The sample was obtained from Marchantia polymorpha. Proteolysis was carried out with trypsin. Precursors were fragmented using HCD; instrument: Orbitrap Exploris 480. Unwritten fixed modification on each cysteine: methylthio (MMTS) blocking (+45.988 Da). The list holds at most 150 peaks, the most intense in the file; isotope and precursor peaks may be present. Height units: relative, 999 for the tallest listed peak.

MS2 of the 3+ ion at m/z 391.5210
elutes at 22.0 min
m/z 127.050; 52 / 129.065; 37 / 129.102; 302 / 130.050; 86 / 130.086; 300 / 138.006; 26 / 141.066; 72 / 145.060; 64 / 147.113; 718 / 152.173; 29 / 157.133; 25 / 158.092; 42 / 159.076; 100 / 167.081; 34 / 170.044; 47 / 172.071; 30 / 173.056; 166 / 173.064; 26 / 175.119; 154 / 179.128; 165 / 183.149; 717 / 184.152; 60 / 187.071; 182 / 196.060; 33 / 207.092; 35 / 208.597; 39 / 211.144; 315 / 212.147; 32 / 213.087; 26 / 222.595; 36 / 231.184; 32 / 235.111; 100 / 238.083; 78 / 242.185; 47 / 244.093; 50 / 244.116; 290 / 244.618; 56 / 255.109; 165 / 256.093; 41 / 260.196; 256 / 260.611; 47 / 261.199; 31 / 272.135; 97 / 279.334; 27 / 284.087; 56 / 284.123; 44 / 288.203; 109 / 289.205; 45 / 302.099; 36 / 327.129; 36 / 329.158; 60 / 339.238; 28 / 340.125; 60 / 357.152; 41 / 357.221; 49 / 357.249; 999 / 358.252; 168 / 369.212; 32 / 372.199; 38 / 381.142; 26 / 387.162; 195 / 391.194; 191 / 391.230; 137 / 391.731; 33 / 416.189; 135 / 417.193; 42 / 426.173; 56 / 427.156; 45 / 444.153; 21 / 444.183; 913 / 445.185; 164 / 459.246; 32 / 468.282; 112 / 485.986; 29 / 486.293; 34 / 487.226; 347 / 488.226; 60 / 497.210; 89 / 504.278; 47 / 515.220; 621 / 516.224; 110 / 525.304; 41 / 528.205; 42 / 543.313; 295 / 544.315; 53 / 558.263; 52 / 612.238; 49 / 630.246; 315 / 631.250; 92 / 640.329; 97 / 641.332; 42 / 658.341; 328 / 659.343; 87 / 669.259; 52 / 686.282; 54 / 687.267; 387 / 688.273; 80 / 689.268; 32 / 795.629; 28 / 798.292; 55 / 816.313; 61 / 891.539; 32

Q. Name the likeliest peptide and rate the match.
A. DRDGADGEPIK - 99%

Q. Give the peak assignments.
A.
ion	m/z
y1 +K	147.113
y2 +I	260.196
y3 +P	357.249
y3 2+	179.128
y4 +E	486.293
y5 +G	543.313
y6 +D	658.341
b2 +DR	272.135
b3 +D	387.162
b4 +G	444.183
b4 2+	222.595
b5 +A	515.220
b6 +D	630.246
b7 +G	687.267
b8 +E	816.313
y1-H2O	129.102
y1-NH3	130.086
y2-H2O	242.185
y3-H2O	339.238
y4-H2O	468.282
y5-H2O	525.304
y6-H2O	640.329
b2-NH3	255.109
b4-H2O	426.173
b4-NH3	427.156
b5-H2O	497.210
b6-H2O	612.238
b7-H2O	669.259
a4	416.189
a5	487.226
GA internal	129.065
DG-CO internal	145.060
AD-CO internal	159.076
DG internal	173.056
PI-CO internal	183.149
AD internal	187.071
PI internal	211.144
DGA internal	244.093
DGE-H2O internal	284.087
GEP internal	284.123
DGE internal	302.099
RDG internal	329.158
PI-CO internal isotope	184.152
PI internal isotope	212.147
y2 isotope	261.199
y3 isotope	358.252
a4 isotope	417.193
b4 isotope	445.185
a5 isotope	488.226
b5 isotope	516.224
y5 isotope	544.315
b6 isotope	631.250
y6-H2O isotope	641.332
y6 isotope	659.343
b7 isotope	688.273

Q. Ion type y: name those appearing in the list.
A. y1, y2, y3, y4, y5 and y6.